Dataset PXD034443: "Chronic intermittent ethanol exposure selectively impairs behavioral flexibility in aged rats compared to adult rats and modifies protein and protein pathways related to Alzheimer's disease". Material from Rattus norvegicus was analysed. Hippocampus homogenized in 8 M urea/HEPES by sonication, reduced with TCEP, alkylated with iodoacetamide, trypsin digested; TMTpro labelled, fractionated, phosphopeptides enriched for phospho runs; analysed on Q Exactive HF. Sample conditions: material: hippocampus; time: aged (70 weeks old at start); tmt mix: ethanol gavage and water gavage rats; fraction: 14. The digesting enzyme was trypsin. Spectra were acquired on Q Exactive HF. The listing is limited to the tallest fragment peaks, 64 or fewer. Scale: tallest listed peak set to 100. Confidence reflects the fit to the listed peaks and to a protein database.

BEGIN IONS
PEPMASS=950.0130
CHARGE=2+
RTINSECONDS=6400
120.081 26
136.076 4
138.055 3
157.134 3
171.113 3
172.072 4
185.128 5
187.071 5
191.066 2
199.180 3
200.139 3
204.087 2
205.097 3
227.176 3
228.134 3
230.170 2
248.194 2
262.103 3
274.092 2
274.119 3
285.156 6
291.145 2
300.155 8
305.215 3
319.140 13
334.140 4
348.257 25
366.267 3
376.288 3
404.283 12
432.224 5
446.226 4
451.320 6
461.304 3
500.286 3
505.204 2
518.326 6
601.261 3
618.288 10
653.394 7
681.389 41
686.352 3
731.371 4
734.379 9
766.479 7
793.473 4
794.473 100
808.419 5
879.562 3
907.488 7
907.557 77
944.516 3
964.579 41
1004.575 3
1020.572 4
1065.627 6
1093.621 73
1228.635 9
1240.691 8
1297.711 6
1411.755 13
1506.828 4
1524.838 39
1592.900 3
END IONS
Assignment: [TMTpro]-VGGYILGEFGNLIAGD (99%)
Theoretical neutral mass: 1898.0110 Da; Precursor mass error: +0.2 ppm; Specificity: one end was not made by the enzyme; Stretches of unproven order: G15-D16
Ion assignments: 120.081 (imm. F), 136.076 (imm. Y), 157.134 (internal IA-28), 171.113 (internal LG), 172.072 (internal GN), 185.128 (internal IA), 187.071 (internal GE), 191.066 (y2), 199.180 (internal IL-28), 200.139 (internal NL-28), 205.097 (internal FG), 227.176 (internal IL), 228.134 (internal NL), 262.103 (y3), 285.156 (internal GNL), 300.155 (internal LGE), 305.215 (whole tag), 319.140 (internal FGN), 334.140 (internal GEF), 376.288 (a1), 404.283 (b1), 432.224 (internal FGNL), 461.304 (b2), 518.326 (b3), 653.394 (a4), 681.389 (b4), 766.479 (a5), 794.473 (b5), 879.562 (a6), 907.557 (b6), 964.579 (b7), 1065.627 (a8), 1093.621 (b8), 1240.691 (b9), 1297.711 (b10), 1411.755 (b11), 1506.828 (b12-18), 1524.838 (b12)